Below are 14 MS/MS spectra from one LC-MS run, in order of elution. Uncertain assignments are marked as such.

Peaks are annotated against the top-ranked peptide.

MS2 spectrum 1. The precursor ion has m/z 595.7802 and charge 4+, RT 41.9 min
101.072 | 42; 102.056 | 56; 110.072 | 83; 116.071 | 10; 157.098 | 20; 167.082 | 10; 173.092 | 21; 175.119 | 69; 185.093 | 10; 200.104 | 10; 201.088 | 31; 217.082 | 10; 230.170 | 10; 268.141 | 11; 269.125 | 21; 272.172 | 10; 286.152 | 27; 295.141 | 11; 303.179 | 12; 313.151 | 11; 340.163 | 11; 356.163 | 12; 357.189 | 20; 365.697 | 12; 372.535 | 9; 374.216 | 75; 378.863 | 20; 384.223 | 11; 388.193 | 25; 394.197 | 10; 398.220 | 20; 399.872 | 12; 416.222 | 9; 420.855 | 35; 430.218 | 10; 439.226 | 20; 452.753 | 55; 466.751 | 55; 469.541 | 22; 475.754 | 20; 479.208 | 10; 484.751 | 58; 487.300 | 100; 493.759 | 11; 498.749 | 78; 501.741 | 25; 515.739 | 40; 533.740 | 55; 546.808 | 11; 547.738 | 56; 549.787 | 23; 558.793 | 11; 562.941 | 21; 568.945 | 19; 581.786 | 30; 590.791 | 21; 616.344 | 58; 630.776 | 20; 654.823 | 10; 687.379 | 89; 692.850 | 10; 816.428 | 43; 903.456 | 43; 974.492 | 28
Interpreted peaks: immonium Q 101.072, immonium E 102.056, immonium H 110.072, PS-CO internal 157.098, PS-H2O internal 167.082, EA-CO internal 173.092, y1 175.119, PS internal 185.093, QA internal 200.104, EA internal 201.088, SE internal 217.082, intact tag 230.170, y2-NH3 286.152, PSQ-H2O internal 295.141, y2 303.179, PSQ internal 313.151, y3-NH3 357.189, b4-H3PO4^2 365.697, y3 374.216, b5-H3PO4^2 430.218, b9^3 469.541, b5^2 479.208, y4 487.300, b6-H3PO4^2 498.749, b6^2 547.738, b8-H3PO4^2 590.791, y5 616.344, b8-H2O^2 630.776, b9-H3PO4^2 654.823, y6 687.379, y7 816.428, y8 903.456, y9 974.492
ID: (+229.16)-RM(+15.99)S(+79.97)QEHPSQASEAELAQR
Confidence in the match: very strong, 99%
Alternative assignments: none found
Order taken from the database: R1-E5, P7-Q9

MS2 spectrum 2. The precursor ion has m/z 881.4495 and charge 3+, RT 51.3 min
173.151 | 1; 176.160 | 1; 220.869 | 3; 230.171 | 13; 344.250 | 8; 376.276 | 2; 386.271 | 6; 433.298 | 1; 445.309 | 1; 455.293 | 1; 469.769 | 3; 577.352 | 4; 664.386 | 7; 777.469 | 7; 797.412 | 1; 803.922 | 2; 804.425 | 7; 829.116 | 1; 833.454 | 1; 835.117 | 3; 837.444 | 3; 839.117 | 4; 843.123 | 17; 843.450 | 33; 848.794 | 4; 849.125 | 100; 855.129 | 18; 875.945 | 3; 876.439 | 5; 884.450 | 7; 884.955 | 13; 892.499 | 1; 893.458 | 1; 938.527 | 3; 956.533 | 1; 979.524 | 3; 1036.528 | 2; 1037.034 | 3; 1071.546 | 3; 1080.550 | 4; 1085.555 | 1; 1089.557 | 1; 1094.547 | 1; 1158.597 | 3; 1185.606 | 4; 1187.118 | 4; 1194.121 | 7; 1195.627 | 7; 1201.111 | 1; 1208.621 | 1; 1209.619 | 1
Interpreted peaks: intact tag 230.171, y1 376.276, b1 386.271, y2 433.298, b2-H3PO4 455.293, b7-H3PO4^2 469.769, y4 577.352, y5 664.386, y6 777.469, y13^2 803.922, parent-H3PO4^3 848.794, b14-H3PO4^2 884.450, b14-H3PO4^2 M+1 884.955, y7 892.499, b7-H3PO4 938.527, y8 979.524, y18-H2O^2 1036.528, y18-NH3^2 1037.034
ID: (+229.16)-RS(+79.97)PASIDRQNTQSDISGSGK(+229.16)
Confidence in the match: moderate, 80%
Alternative assignments: (+229.16)-RSPAS(+79.97)IDRQNTQSDISGSGK(+229.16) (very weak, 15%)

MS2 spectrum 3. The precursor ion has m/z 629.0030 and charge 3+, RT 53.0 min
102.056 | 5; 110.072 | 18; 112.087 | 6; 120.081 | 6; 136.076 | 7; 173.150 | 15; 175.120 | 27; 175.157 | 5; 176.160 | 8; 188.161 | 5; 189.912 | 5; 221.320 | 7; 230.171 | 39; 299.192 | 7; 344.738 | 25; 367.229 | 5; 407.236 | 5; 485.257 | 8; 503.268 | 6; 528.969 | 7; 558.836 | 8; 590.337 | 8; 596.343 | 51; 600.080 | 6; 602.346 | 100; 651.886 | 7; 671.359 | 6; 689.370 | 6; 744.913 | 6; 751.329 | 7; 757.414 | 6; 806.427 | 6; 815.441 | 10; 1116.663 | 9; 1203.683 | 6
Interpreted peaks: immonium E 102.056, immonium R-NH3 112.087, y1 175.120, intact tag 230.171, y4^2 344.738, b3-H3PO4 485.257, y8^2 558.836, parent-H3PO4^3 596.343, y9^2 602.346, y10^2 651.886, b5-H3PO4 671.359, y12^2 744.913, b5-H2O 751.329, y8 1116.663, y9 1203.683
ID: (+229.16)-S(+79.97)ADVSPTTEGVK(+229.16)R
Confidence in the match: strong, 95%
Alternative assignments: none found
Order taken from the database: A2-D3, P6-E9, G10-K12

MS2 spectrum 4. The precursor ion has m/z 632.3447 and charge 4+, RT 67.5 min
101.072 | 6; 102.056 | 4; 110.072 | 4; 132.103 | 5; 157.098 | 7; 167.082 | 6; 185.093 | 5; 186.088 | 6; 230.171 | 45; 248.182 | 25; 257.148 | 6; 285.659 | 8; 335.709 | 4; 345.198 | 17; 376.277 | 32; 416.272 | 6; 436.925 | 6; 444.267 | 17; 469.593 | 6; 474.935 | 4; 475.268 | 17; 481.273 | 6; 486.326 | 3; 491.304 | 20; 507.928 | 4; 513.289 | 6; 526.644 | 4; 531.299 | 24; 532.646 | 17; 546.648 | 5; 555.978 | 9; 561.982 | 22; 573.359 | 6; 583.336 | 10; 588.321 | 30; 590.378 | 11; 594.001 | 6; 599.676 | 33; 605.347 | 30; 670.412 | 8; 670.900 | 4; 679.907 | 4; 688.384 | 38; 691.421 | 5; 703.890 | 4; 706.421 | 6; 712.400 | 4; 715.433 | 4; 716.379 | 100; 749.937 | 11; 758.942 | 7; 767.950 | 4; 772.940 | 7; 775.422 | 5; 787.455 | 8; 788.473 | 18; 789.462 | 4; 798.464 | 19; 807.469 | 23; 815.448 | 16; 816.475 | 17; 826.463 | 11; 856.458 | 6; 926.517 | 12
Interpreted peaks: immonium Q 101.072, PS-CO internal 157.098, PS-H2O internal 167.082, PS internal 185.093, GQ internal 186.088, intact tag 230.171, b1 345.198, y1 376.277, a2 416.272, b2 444.267, AGK(+229.16) internal 486.326, y2 491.304, b3-H2O 513.289, b3 531.299, SAGK(+229.16) internal 573.359, b4 588.321, y3 590.378, PSAGK(+229.16) internal 670.412, y9-H3PO4^2 679.907, a5 688.384, y4 691.421, y10-H3PO4^2 715.433, b5 716.379, y11-H3PO4^2 758.942, a6 787.455, y5 788.473, y12-H3PO4^2 807.469, b6 815.448, y12^2 856.458
ID: (+229.16)-DVSGQVPSAGK(+229.16)SS(+79.97)PTVDK(+229.16)
Confidence in the match: moderate, 80%
Alternative assignments: (+229.16)-DVSGQVPSAGK(+229.16)S(+79.97)SPTVDK(+229.16) (very weak, 15%)

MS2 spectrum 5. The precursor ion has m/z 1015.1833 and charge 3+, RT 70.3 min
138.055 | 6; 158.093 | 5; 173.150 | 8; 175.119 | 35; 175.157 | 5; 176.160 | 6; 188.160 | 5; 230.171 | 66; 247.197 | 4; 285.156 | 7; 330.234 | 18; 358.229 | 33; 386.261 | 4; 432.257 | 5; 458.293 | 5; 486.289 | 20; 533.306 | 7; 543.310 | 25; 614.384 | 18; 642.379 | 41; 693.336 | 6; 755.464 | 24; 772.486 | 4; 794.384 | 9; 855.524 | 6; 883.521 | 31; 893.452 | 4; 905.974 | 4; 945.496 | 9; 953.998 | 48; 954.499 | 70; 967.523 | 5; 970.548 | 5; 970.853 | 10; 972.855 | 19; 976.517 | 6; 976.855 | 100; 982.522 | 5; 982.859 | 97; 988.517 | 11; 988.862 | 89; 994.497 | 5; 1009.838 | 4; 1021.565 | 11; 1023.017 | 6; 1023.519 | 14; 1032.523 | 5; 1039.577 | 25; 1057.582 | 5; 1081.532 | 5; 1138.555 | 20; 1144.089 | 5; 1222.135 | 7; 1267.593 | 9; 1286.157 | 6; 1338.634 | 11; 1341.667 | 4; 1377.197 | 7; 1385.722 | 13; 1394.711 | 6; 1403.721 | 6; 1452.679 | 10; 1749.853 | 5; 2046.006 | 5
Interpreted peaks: y1-NH3 158.093, y1 175.119, intact tag 230.171, QGV internal 285.156, a1 330.234, b1 358.229, y4 432.257, a2 458.293, b2 486.289, y5 533.306, b3 543.310, a4 614.384, b4 642.379, y6 693.336, b5 755.464, y7 794.384, a6 855.524, b6 883.521, y8 893.452, y16^2 953.998, y16^2 M+1 954.499, b7 970.548, parent-H3PO4^3 982.522, y17-H3PO4^2 988.517, y9 994.497, b8-H3PO4 1039.577, y10 1081.532, y11 1138.555, y12 1267.593, b21-H3PO4^2 1286.157, y13 1338.634, y14 1452.679
ID: (+229.16)-QQGVLQSS(+79.97)PK(+229.16)NAEGSTVTC(+57.02)TGSIR
Confidence in the match: very strong, 98%
Alternative assignments: none found
Order taken from the database: P9-K10, G21-I23

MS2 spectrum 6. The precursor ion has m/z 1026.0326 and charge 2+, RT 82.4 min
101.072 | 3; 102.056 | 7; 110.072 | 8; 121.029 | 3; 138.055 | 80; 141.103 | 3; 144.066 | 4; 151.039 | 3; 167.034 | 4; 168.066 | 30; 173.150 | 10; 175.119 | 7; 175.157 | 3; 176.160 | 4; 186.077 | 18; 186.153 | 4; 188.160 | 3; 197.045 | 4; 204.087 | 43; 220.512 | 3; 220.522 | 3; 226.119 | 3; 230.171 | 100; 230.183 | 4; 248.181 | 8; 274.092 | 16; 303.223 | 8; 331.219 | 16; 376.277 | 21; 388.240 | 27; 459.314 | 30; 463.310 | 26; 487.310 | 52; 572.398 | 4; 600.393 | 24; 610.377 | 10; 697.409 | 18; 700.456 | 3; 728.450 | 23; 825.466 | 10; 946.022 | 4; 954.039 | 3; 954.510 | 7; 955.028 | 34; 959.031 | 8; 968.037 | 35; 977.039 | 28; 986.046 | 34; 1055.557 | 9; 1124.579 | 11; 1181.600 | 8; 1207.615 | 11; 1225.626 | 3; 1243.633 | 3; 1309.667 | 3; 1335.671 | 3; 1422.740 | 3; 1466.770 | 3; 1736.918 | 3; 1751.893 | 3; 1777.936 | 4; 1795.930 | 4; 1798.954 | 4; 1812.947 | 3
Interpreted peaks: immonium Q 101.072, immonium E 102.056, intact tag 230.171, a1 303.223, b1 331.219, y1 376.277, b2 388.240, a3 459.314, y2 463.310, b3 487.310, a4 572.398, b4 600.393, y3 610.377, y4 697.409, a5 700.456, b5 728.450, y5 825.466, y6 954.510, parent-H3PO4^2 977.039, y7 1055.557, y8-H3PO4 1124.579, y9-H3PO4 1225.626, y11-H3PO4 1466.770
ID: (+229.16)-TGVIQTS(+79.97)TEQSFSK(+229.16)
Confidence in the match: moderate, 75%
Alternative assignments: (+229.16)-TGVIQT(+79.97)STEQSFSK(+229.16) (very weak, 25%)

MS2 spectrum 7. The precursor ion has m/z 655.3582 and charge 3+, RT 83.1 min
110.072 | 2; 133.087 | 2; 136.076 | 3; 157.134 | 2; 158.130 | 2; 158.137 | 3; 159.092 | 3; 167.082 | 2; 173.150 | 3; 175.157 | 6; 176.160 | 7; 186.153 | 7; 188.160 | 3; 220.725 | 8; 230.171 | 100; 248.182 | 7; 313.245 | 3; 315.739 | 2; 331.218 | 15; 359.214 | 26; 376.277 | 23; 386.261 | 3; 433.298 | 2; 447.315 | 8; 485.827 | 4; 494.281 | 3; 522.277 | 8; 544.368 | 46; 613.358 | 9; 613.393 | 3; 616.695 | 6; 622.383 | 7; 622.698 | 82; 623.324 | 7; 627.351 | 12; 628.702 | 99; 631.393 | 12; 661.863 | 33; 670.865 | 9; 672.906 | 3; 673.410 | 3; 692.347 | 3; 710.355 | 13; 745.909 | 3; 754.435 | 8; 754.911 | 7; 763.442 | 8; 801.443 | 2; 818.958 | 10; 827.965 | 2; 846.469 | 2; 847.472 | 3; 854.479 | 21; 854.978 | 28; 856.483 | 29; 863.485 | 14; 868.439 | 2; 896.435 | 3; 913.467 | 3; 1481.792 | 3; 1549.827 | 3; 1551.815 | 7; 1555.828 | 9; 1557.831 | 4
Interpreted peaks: immonium Y 136.076, immonium W 159.092, intact tag 230.171, a1 331.218, b1 359.214, y1 376.277, y2 447.315, y5-H3PO4^2 485.827, a2 494.281, b2 522.277, y3 544.368, y4-H3PO4 613.393, y7-H3PO4^2 622.383, parent-H3PO4^3 622.698, b3 623.324, b6^2 627.351, b7-H3PO4^2 661.863, y8-H3PO4^2 672.906, y8-H3PO4^2 M+1 673.410, b4-H2O 692.347, b4 710.355, b9-H3PO4^2 745.909, y9-H3PO4^2 754.435, a5 868.439, b5 896.435
ID: (+229.16)-EYTSWK(+229.16)S(+79.97)PAK(+229.16)
Confidence in the match: very strong, 99%
Alternative assignments: none found
Order taken from the database: none

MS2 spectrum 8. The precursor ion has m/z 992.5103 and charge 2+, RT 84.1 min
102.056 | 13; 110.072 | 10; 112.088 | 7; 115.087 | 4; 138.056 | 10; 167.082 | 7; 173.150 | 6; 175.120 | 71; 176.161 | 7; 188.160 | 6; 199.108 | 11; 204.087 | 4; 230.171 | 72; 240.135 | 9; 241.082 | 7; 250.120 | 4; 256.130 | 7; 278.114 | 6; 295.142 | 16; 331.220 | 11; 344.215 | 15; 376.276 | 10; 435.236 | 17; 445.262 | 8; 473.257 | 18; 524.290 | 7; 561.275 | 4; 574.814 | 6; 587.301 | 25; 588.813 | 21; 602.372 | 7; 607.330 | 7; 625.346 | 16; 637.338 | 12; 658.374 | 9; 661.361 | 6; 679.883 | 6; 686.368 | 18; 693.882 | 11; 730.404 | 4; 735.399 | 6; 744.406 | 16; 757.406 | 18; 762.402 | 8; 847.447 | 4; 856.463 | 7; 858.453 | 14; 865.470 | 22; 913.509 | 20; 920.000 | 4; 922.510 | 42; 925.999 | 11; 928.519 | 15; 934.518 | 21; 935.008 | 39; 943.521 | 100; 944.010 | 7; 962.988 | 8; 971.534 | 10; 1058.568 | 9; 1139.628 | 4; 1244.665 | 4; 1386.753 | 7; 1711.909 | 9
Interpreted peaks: immonium E 102.056, immonium R-NH3 112.088, y1 175.120, intact tag 230.171, y2 331.220, b1 344.215, a2 445.262, b2 473.257, b3 587.301, a4 658.374, b4 686.368, b5 757.406, b14-H3PO4^2 856.463, b6 858.453, parent-H3PO4^2 943.521, b7 971.534, b8 1058.568, b9-H2O 1139.628, b10 1244.665, b14-H3PO4 1711.909
ID: (+229.16)-NENVATLSVSS(+79.97)LERR
Confidence in the match: strong, 85%
Alternative assignments: (+229.16)-NENVATLSVS(+79.97)SLERR (very weak, 10%)
Order taken from the database: V9-S10, S11-E13

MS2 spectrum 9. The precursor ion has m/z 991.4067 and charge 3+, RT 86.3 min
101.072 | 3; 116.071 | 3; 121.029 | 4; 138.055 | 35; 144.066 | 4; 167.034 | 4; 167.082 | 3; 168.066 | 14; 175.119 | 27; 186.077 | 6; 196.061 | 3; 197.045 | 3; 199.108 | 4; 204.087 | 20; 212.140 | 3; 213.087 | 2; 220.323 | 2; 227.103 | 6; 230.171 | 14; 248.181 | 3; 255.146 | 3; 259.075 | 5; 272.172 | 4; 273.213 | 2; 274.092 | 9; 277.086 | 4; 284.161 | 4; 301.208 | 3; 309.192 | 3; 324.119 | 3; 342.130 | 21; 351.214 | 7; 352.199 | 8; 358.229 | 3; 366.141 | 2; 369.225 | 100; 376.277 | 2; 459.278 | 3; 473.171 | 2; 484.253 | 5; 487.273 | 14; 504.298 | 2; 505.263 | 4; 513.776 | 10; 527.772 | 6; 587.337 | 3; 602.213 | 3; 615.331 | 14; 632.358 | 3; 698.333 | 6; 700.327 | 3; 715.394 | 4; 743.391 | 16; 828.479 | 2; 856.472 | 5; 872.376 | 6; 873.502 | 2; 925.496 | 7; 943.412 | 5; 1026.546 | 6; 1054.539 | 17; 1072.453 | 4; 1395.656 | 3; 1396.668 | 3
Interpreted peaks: immonium Q 101.072, y1 175.119, EP-CO internal 199.108, DP internal 213.087, EP internal 227.103, intact tag 230.171, y2-NH3 255.146, EM(+15.99)-H2O internal 259.075, y2 272.172, a1 273.213, EM(+15.99) internal 277.086, b1 301.208, PED-H2O internal 324.119, PED internal 342.130, y3-H2O 351.214, y3-NH3 352.199, b2 358.229, y3 369.225, a3 459.278, PEDM internal 473.171, y4 484.253, b3 487.273, a4 587.337, PEDME internal 602.213, b4 615.331, y6 700.327, a5 715.394, b5 743.391, a6 828.479, b6 856.472, y8 872.376, b7-H3PO4 925.496, y9 943.412, b8-H3PO4 1054.539, y10 1072.453, b11-H3PO4 1395.656, b11-H3PO4 M+1 1396.668
ID: (+229.16)-AGEQQLS(+79.97)EPEDMEM(+15.99)EAGDTDDPPR
Confidence in the match: moderate, 65%
Alternative assignments: (+229.16)-AGEQQLS(+79.97)EPEDM(+15.99)EMEAGDTDDPPR (very weak, 35%)

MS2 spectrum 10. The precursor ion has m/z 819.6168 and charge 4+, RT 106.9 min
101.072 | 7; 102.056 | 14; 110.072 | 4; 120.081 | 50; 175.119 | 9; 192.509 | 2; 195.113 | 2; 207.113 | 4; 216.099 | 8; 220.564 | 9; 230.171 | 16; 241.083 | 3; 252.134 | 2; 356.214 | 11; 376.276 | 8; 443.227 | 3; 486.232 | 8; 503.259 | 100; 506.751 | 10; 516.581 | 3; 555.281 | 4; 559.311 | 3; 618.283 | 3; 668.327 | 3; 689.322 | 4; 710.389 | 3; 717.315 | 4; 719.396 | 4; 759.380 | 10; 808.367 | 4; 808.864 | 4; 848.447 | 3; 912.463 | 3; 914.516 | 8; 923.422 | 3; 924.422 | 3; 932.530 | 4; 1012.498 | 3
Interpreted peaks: immonium Q 101.072, immonium E 102.056, immonium H 110.072, immonium F 120.081, y1 175.119, PP internal 195.113, SQ internal 216.099, intact tag 230.171, y5^2 252.134, b2-H3PO4 356.214, y5-NH3 486.232, y5 503.259, b7-H3PO4^2 506.751, b8-H3PO4^2 555.281, y6 618.283, b10-H3PO4^2 668.327, y7 689.322, b10^2 717.315, b12-H2O^2 808.367, b12-NH3^2 808.864, y9 923.422, y9 M+1 924.422, b7-H3PO4 1012.498
ID: (+229.16)-GS(+79.97)PVRHS(+79.97)PPELSQEEFGESFADPGSSR
Confidence in the match: strong, 90%
Alternative assignments: none found
Order taken from the database: G1-E10, L11-E18, S19-F20, P23-S26

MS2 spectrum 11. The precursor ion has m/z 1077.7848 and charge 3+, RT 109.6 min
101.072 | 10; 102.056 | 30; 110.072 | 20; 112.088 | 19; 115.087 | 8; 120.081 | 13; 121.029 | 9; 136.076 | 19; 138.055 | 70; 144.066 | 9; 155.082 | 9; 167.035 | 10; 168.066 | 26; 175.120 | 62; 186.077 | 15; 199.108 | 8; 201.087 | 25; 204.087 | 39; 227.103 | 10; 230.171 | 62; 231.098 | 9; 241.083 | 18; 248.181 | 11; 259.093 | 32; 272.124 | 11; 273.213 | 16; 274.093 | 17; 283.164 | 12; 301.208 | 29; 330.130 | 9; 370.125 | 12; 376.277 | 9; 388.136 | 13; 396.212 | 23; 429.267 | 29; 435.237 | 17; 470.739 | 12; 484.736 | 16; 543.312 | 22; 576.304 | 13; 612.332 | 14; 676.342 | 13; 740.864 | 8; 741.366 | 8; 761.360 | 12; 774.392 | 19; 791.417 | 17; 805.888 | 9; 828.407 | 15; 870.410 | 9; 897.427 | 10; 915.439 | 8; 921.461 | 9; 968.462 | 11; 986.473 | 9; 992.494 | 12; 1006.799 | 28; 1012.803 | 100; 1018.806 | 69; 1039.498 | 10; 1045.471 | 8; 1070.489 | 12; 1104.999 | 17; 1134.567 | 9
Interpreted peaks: immonium Q 101.072, immonium E 102.056, immonium R-NH3 112.088, immonium F 120.081, immonium Y 136.076, y1 175.120, intact tag 230.171, AAE internal 272.124, a1 273.213, y4^2 283.164, b1 301.208, AEE internal 330.130, EEE-H2O internal 370.125, EEE internal 388.136, y6^2 396.212, b2 429.267, b3 543.312, y10^2 576.304, b4-H3PO4 612.332, y12^2 676.342, y13^2 740.864, y13^2 M+1 741.366, y6-NH3 774.392, y6 791.417, b6-H3PO4 828.407, y7-NH3 921.461, y8-NH3 992.494, y10-NH3 1134.567
ID: (+229.16)-AQNS(+79.97)TDS(+79.97)AAEEEEEAEAAAFPEAYRR
Confidence in the match: moderate, 65%
Alternative assignments: (+229.16)-AQNST(+79.97)DS(+79.97)AAEEEEEAEAAAFPEAYRR (very weak, 20%)

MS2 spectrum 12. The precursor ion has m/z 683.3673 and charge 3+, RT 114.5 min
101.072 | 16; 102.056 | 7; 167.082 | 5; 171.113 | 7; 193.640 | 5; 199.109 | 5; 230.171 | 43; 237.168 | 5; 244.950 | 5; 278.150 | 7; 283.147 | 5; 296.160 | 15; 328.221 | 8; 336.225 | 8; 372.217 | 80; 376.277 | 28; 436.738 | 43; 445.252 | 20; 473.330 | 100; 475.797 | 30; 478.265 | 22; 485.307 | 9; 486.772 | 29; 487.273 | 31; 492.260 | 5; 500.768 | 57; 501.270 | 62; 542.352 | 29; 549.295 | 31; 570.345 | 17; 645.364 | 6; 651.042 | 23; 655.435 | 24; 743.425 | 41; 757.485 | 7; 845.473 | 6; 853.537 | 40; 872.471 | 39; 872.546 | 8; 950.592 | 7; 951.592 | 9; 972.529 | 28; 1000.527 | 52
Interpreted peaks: immonium Q 101.072, immonium E 102.056, PT-CO internal 171.113, b1^2 193.640, PT internal 199.109, intact tag 230.171, y2^2 237.168, PPT-H2O internal 278.150, PPT internal 296.160, y4-H3PO4^2 328.221, b4^2 372.217, y1 376.277, b5^2 436.738, y2 473.330, y7-H3PO4^2 475.797, b6^2 500.768, b6^2 M+1 501.270, y3-H3PO4 542.352, b7^2 549.295, y4-H3PO4 655.435, b4 743.425, y6-H3PO4 853.537, b5 872.471, y7-H3PO4 950.592, y7-H3PO4 M+1 951.592, a6 972.529, b6 1000.527
ID: (+229.16)-RLEDEQPPTLS(+79.97)PK(+229.16)
Confidence in the match: very strong, 99%
Alternative assignments: none found
Order taken from the database: L2-D4, P8-S11

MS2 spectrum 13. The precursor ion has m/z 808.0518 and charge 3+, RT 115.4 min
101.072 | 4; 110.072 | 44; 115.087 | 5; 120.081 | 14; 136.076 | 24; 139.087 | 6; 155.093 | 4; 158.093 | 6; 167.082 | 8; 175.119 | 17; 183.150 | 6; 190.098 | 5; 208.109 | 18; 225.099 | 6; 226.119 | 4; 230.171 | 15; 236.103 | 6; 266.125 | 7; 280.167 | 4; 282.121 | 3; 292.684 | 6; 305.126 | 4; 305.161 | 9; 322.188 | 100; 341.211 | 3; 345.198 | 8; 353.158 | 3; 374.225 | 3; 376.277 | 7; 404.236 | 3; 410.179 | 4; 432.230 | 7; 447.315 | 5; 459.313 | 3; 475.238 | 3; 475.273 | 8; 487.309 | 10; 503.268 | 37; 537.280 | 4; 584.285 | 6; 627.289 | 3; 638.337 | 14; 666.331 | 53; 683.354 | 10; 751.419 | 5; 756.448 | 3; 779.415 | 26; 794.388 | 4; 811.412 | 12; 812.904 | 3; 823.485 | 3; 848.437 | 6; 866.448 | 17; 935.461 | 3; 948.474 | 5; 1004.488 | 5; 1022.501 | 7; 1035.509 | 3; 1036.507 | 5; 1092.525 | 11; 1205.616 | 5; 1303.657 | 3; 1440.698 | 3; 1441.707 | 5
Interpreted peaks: immonium Q 101.072, immonium H 110.072, immonium F 120.081, immonium Y 136.076, y1-NH3 158.093, y1 175.119, SH internal 225.099, intact tag 230.171, HQ internal 266.125, GSH internal 282.121, y2-NH3 305.161, y2 322.188, b1 345.198, SHQ internal 353.158, a2 404.236, GSHQ internal 410.179, b2 432.230, a3 475.273, b3 503.268, y4 584.285, a4 638.337, b4 666.331, y5 683.354, a5 751.419, b5 779.415, y6-NH3 794.388, y6 811.412, b6-H2O 848.437, b6 866.448, b7-H2O 935.461, y7 948.474, b8-H3PO4 1022.501, y8 1035.509, y9 1092.525, y10 1205.616
ID: (+229.16)-DSAYISSS(+79.97)PLGSHQVFDFR
Confidence in the match: moderate, 80%
Alternative assignments: (+229.16)-DSAYISS(+79.97)SPLGSHQVFDFR (very weak, 20%)

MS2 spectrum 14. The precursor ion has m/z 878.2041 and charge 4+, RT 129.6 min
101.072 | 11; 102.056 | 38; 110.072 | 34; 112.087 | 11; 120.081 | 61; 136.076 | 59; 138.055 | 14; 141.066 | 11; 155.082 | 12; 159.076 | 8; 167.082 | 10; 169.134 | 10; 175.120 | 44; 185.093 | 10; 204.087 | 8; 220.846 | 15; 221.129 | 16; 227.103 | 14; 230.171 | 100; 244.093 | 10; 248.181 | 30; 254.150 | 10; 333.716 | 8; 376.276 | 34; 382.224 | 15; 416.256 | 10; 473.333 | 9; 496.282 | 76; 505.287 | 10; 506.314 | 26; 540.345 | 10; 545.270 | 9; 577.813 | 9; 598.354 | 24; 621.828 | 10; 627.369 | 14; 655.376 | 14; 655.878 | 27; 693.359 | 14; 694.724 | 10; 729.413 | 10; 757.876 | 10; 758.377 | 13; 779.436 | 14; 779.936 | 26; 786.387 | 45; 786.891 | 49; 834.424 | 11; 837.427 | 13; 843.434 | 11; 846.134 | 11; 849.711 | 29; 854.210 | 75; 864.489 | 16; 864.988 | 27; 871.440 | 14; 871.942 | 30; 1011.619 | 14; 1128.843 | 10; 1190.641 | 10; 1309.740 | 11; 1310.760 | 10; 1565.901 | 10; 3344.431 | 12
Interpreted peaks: immonium E 102.056, immonium R-NH3 112.087, immonium F 120.081, immonium Y 136.076, y1 175.120, intact tag 230.171, GEG internal 244.093, GPV internal 254.150, b6-H3PO4^2 382.224, b8-H3PO4^2 496.282, y7^2 506.314, b3 540.345, b8^2 545.270, b9-H3PO4^2 577.813, y9^2 598.354, y11^2 655.376, b12-H3PO4^2 693.359, b13-H3PO4^2 757.876, b13-H3PO4^2 M+1 758.377, y13^2 779.436, y13^2 M+1 779.936, b14-H3PO4^2 786.387, b14-H3PO4^2 M+1 786.891, y15^2 864.489, y15^2 M+1 864.988, b16-H3PO4^2 871.440, y7 1011.619, y11 1309.740
ID: (+229.16)-GPRPGS(+79.97)LDYSSGEGLGLTFGGPSPGPVK(+229.16)ER
Confidence in the match: strong, 90%
Alternative assignments: none found
Order taken from the database: G1-R3, P4-D8, Y9-L15, G16-L17, T18-F19, P22-S23, P24-E29

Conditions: The analysed material came from Mus musculus. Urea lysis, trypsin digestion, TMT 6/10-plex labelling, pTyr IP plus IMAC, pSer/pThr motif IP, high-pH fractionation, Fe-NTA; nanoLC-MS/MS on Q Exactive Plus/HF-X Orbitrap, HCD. Sample details: method: TMT labelled, phosphopeptide enrichment, LC-MS/MS. Proteolysis: trypsin. Fragmentation mode: HCD.